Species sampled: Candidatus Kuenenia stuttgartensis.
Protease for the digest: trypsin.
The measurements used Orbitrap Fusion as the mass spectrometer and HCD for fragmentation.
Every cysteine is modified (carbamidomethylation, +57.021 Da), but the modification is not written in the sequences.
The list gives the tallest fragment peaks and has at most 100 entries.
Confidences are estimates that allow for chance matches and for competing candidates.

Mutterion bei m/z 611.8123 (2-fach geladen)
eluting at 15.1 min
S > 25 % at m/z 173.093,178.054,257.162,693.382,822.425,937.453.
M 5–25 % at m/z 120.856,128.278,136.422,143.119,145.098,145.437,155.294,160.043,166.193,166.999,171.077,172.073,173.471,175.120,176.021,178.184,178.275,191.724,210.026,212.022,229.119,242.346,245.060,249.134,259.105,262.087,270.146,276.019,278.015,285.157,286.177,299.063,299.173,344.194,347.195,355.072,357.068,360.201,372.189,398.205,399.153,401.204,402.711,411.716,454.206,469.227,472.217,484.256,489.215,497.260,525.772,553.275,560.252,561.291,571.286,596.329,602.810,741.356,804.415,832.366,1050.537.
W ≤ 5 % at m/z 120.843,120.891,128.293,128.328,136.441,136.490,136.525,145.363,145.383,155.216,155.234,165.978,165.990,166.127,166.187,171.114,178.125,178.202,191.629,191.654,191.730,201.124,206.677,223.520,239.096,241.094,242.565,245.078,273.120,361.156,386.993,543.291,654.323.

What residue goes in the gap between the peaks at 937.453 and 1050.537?
The observed gap, 113.084, agrees with the residue mass of leucine or isoleucine (L/I), 113.084.

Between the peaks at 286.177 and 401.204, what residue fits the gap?
Between the peaks lies a gap of 115.027, matching aspartate (D), for which the residue mass is 115.027.

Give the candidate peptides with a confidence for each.
TALDEPVHGGAR
Match confidence: near certain, 99%
Competing matches: n/a

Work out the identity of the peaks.
mz,ion
175.120,y1
360.201,y4
497.260,y5
596.329,y6
693.382,y7
347.195,y7^2+
822.425,y8
411.716,y8^2+
937.453,y9
469.227,y9^2+
1050.537,y10
525.772,y10^2+
561.291,y11^2+
173.093,b2
286.177,b3
401.204,b4
804.415,y8-18
402.711,y8-18^2+
145.098,a2
602.810,precursor-18^2+